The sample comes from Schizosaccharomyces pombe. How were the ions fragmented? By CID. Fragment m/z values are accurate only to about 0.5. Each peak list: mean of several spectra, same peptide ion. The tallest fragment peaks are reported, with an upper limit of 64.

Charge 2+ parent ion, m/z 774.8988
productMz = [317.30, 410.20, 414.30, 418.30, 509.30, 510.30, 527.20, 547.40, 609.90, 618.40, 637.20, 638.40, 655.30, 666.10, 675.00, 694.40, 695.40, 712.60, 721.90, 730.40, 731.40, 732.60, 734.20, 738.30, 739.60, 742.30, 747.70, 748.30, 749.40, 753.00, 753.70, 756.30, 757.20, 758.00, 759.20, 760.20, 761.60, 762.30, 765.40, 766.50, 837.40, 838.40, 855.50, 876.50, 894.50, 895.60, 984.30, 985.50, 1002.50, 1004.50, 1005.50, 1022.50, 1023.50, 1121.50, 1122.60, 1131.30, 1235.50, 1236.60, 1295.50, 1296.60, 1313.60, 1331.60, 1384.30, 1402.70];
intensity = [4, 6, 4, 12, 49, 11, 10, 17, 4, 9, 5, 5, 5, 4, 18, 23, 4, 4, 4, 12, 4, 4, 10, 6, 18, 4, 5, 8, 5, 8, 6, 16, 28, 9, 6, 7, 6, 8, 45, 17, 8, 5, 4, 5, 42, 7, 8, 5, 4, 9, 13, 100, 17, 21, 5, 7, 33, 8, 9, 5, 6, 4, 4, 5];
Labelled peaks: 317.30 = y3; 418.30 = y4; 547.40 = y5; 694.40 = y6; 765.40 = y7; 894.50 = y8; 1022.50 = y9; 1121.50 = y10; 1235.50 = y11; 618.40 = y11^2; 675.00 = y12^2; 527.20 = b5; 655.30 = b6; 855.50 = b8; 1002.50 = b9; 748.30 = y7-17; 876.50 = y8-18; 1004.50 = y9-18; 1005.50 = y9-17; 410.20 = b4-18; 509.30 = b5-18; 637.20 = b6-18; 638.40 = b6-17; 837.40 = b8-18; 1313.60 = b12-18; 756.30 = a7; 695.40 = y6+i; 766.50 = y7+i; 895.60 = y8+i; 1023.50 = y9+i; 1122.60 = y10+i; 1236.60 = y11+i
Top candidate: EAINVQEAFETVAK (0.99)
Modified residues: none
Formula: C68H109N17O24
Theoretical neutral mass: 1547.7831 Da
Matched intensity: 70%
Protein match: Ypt/Rab-type GTPase ypt7 (ypt7, O94655)
Residues: 160-173